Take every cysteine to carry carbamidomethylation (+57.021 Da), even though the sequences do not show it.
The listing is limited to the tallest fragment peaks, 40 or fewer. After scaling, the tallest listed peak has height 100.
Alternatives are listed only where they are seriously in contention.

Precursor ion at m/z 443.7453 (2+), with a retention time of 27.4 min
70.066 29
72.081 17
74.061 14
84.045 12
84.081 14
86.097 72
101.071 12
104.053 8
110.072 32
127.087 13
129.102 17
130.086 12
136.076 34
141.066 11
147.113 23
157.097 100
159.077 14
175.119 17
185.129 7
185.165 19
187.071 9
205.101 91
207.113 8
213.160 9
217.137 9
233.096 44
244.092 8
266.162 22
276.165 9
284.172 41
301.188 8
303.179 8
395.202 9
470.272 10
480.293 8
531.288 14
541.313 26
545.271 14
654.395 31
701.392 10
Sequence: TMIASVHK
Probability correct: 0.99
Chemical formula: C38H67N11O11S
Calculated mass: 885.4742 Da
Precursor mass error: +2.1 ppm
Backbone bonds with an ion: 5 of 7
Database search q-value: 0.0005
Protein: Asparagine synthetase [glutamine-hydrolyzing] (asns-2, Q21463)
Organism: Caenorhabditis elegans
Measured neutral mass: 885.476 Da
Interpreted peaks: [(205.101, "a2"), (86.097, "immonium L/I"), (233.096, "b2"), (284.172, "y2"), (110.072, "immonium H"), (654.395, "y6"), (541.313, "y5"), (147.113, "y1"), (266.162, "y2-18"), (72.081, "immonium V"), (129.102, "y1-18"), (74.061, "a1"), (159.077, "AS internal"), (84.081, "immonium K-17"), (130.086, "y1-17"), (141.066, "AS-18 internal"), (470.272, "y4"), (395.202, "ASVH internal"), (104.053, "immonium M"), (185.129, "IA internal")]

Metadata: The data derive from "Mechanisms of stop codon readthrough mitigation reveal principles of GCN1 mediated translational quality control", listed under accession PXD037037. The study's record names Caenorhabditis elegans and Homo sapiens. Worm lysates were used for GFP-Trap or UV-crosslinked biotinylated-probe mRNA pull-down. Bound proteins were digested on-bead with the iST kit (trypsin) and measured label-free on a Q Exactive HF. Enzyme used for proteolysis: trypsin. The instrument in this experiment was Q Exactive HF; ions were fragmented by HCD.